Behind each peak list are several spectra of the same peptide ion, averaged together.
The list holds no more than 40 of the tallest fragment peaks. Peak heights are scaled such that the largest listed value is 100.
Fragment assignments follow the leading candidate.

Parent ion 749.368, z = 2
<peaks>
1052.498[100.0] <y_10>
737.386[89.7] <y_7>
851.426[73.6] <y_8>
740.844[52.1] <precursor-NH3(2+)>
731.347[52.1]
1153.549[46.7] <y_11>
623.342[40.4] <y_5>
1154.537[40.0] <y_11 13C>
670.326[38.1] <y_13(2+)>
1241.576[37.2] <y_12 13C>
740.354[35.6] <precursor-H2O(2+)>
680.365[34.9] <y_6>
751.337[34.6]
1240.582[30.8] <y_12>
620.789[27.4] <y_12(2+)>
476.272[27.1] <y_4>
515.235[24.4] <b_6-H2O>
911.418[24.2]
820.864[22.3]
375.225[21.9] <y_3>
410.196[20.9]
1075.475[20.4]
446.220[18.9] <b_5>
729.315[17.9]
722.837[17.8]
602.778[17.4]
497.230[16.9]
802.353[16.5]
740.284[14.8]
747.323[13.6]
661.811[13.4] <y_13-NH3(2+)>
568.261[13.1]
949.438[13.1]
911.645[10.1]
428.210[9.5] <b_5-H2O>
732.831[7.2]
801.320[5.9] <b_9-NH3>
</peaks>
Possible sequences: {"GTVSTSNNGGFTSIR": 0.99}
Modifications: none | Calculated mass: 1496.7219 Da | Intensity explained: 70%

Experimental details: Species: Zea mays. For these spectra the fragmentation method was CID.